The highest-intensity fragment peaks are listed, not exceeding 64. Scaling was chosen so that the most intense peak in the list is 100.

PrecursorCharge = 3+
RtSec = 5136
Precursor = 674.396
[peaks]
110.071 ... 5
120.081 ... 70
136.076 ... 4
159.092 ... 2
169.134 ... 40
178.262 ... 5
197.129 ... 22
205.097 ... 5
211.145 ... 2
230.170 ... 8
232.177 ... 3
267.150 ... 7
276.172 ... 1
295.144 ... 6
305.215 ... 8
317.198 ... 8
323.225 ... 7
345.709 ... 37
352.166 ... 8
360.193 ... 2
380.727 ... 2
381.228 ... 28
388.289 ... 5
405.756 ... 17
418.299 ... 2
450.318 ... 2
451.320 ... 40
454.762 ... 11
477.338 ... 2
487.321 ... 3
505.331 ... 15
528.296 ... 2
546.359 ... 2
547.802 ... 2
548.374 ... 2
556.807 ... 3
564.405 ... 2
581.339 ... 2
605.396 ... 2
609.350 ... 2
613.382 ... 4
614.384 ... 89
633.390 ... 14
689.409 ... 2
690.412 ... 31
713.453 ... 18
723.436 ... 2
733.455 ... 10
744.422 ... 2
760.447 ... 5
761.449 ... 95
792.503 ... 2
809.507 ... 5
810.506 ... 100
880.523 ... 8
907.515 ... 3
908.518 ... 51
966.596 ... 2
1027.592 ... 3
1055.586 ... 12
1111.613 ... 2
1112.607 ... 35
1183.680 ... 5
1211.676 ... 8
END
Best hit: [+304.2071]-TVQGAFFGVPVYK[+304.2071]
Match probability: 0.99
Other candidates: none
Modifications: a TMTpro tag on the N-terminus and a TMTpro tag on K13; Share of listed intensity explained: 81%; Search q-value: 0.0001; Protein: Pregnancy zone protein (Pzp, Q61838); Organism: Mus musculus; Order not fixed by the main ion series: T1-V2
Explained peaks: 451.32 = y1; 614.38 = y2; 713.45 = y3; 810.51 = y4; 405.76 = y4^2; 966.60 = y6; 505.33 = b2; 633.39 = b3; 690.41 = b4; 761.45 = b5; 908.52 = b6; 1055.59 = b7; 1112.61 = b8; 1211.68 = b9; 487.32 = b2-18; 744.42 = b5-17; 477.34 = a2; 605.40 = a3; 733.46 = a5; 880.52 = a6; 1027.59 = a7; 1183.68 = a9; 169.13 = internal VP-28; 197.13 = internal VP; 205.10 = internal FG; 267.15 = internal FF-28; 295.14 = internal FF; 352.17 = internal FFG; 360.19 = internal PVY; 120.08 = Imm-F; 136.08 = Imm-Y; 305.22 = cleaved tag

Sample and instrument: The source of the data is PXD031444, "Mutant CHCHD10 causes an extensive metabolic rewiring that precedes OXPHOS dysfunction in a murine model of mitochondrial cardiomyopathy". The sample originates from Mus musculus. Conditions of this sample: material: heart. Cleaved with trypsin. Tandem mass spectra were obtained on Orbitrap Fusion Lumos by means of HCD fragmentation.